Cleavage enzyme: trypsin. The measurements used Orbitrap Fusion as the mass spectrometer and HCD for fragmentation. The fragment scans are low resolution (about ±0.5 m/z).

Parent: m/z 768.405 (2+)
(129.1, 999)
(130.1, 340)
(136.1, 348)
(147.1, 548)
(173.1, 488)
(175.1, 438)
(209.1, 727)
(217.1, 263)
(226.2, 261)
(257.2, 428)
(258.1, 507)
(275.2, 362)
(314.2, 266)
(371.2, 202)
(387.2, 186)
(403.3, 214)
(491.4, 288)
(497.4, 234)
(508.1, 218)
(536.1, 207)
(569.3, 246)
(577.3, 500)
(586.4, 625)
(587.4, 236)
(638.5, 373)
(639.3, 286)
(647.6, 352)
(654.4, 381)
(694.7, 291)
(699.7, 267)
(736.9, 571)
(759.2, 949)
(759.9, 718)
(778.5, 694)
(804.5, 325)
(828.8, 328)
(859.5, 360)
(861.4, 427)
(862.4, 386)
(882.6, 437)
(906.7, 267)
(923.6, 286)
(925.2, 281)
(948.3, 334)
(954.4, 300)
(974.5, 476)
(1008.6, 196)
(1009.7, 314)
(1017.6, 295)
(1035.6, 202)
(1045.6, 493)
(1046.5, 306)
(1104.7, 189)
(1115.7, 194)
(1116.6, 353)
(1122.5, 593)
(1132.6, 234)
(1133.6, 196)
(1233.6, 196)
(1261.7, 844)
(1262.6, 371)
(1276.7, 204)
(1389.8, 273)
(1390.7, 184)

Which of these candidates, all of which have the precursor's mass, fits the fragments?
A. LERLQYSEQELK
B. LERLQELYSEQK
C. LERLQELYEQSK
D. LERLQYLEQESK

Result: B, LERLQELYSEQK.

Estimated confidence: very strong, 99%
Assigned peaks:
| m/z | ion |
|---|---|
| 129.1 | y1-H2O |
| 759.2 | parent-H2O^2+ |
| 1261.7 | b10 |
| 147.1 | y1 |
| 1045.6 | b8 |
| 882.6 | b7 |
| 257.2 | y2-H2O |
| 654.4 | y5 |
| 1262.6 | b10 isotope |
| 275.2 | y2 |
| 647.6 | y10^2+ |
| 136.1 | Y immonium |
| 1046.5 | b8 isotope |
| 1017.6 | a8 |
| 491.4 | y4 |
| 1389.8 | b11 |
| 226.2 | b2-NH3 |
| 569.3 | y9^2+ |
| 1132.6 | b9 |
| 1276.7 | y10-NH3 |
| 371.2 | a3 |
| 1133.6 | b9 isotope |
| 1233.6 | a10 |
| 1115.7 | b9-NH3 |
| 387.2 | y3-NH3 |
| 1390.7 | b11 isotope |